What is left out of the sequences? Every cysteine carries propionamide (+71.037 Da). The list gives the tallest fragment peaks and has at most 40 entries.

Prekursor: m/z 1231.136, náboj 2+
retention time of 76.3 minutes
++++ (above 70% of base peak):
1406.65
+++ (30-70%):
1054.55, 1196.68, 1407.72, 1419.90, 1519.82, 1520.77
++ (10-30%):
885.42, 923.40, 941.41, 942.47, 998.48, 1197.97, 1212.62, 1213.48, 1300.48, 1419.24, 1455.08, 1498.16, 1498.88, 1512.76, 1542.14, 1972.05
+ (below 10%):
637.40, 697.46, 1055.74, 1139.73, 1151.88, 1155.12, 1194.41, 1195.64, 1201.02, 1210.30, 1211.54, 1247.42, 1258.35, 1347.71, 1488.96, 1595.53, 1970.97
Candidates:
  ELIEDLDILPLPAYDLFPMDK isolated at M+1: fairly high
Mods: none
Molecular formula: C115H178N22O35S
Calculated monoisotopic mass: 2459.2546 Da
Cleavages seen: 5 of 20
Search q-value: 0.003
Precursor neutral mass: 2460.257 Da (M+1 peak)
Order not fixed by the main ion series: E1-I8, P10-L11, P12-L16, P18-K21
Annotated peaks:
| m/z | ion |
|---|---|
| 1406.65 | y12 |
| 1407.72 | y12 13C |
| 1519.82 | y13 |
| 1054.55 | b9 |
| 1520.77 | y13 13C |
| 1196.68 | y10 |
| 941.41 | b8 |
| 923.40 | b8-18 |
| 1972.05 | b17 13C |
| 942.47 | b8 13C |
| 1970.97 | b17 |
| 637.40 | y5 |
| 1055.74 | b9 13C |

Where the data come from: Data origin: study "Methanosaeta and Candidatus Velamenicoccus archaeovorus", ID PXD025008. Recorded for this sample: run type: fraction series; organism: Methanosaeta and Candidatus Velamenicoccus archaeovorus (enrichment culture); material: cells; medium: methanogenic medium with limonene as carbon source; extract: 10 000 S pellet (10kS cells); fraction: gel slice 02. Digestion enzyme: trypsin. Instrument = LTQ Orbitrap Velos; fragmentation = CID. The fragment scans are low resolution (about ±0.5 m/z).